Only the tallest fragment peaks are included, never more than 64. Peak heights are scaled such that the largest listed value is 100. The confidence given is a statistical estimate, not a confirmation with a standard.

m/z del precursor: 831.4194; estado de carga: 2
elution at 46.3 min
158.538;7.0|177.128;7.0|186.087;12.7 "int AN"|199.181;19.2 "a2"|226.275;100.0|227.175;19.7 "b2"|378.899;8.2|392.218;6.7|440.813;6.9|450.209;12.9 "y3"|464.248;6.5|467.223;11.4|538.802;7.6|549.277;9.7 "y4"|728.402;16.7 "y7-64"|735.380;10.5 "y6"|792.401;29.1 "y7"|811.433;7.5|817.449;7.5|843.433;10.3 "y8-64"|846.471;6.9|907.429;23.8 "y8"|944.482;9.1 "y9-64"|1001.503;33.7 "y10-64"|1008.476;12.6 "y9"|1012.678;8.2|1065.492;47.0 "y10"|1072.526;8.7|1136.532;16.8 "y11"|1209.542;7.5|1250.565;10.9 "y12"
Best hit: LIANNAGTN(+0.98)GSVVM(+15.99)QR
P(correct): 99%
Modifications: deamidation on N9 and oxidation on M14 | Bond coverage: 10 of 15 | Order not fixed by the main ion series: A3-N4, S11-V12, M14-R16

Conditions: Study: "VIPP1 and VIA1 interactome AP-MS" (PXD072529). Organisms in this study: Synechocystis sp. PCC 6803 and Chlamydomonas reinhardtii. Digitonin lysis, anti-VIPP1 (Protein A Dynabeads) or anti-FLAG M2 immunoprecipitation, SDS-PAGE, in-gel reduction, alkylation and trypsin digestion; nano-LC C18 with Orbitrap Exploris 480 FAIMS DDA or Orbitrap Astral DIA. Experimental condition: extract: co-immunoprecipitation eluate, in-gel trypsin digest. Protease for the digest: trypsin. Which fragmentation method? HCD.